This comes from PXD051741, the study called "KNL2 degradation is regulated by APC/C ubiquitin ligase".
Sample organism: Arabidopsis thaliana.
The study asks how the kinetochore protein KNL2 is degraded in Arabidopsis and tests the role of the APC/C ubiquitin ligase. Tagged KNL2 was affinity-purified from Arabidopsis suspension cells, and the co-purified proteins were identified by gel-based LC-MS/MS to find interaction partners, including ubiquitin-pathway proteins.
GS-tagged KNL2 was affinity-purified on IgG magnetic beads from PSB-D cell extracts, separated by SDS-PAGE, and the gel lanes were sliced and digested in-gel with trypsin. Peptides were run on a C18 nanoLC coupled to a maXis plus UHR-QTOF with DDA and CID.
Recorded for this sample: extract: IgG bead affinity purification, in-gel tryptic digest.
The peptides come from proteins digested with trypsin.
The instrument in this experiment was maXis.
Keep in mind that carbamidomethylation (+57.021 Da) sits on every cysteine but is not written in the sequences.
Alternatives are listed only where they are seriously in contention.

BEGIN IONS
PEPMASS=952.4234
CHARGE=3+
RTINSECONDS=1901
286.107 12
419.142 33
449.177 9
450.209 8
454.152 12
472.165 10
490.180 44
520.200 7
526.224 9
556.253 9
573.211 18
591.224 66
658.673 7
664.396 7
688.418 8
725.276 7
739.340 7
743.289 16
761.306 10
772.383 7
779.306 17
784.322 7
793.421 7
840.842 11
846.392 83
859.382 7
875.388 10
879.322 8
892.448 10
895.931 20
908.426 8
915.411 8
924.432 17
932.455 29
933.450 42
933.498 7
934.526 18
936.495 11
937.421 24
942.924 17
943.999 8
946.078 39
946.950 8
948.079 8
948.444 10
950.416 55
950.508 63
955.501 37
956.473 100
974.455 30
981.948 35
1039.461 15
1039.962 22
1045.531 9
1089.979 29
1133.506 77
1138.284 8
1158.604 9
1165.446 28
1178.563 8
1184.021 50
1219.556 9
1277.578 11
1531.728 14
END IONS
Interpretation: DTSDATSTDNGVPESAEKPVQM(ox)ETDSK (90%)
Mods: oxidation on M22
Mass error: +6.5 ppm
Explained intensity: 26%
Backbone bonds with an ion: 8 of 26
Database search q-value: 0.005
Ion assignments: {"286.107": "b3-H2O", "419.142": "b4", "472.165": "b5-H2O", "490.180": "b5", "573.211": "b6-H2O", "591.224": "b6", "761.306": "b8-H2O", "779.306": "b8", "846.392": "y15^2+", "895.931": "y16^2+", "924.432": "y17^2+", "942.924": "b19-H2O^2+", "1178.563": "y10"}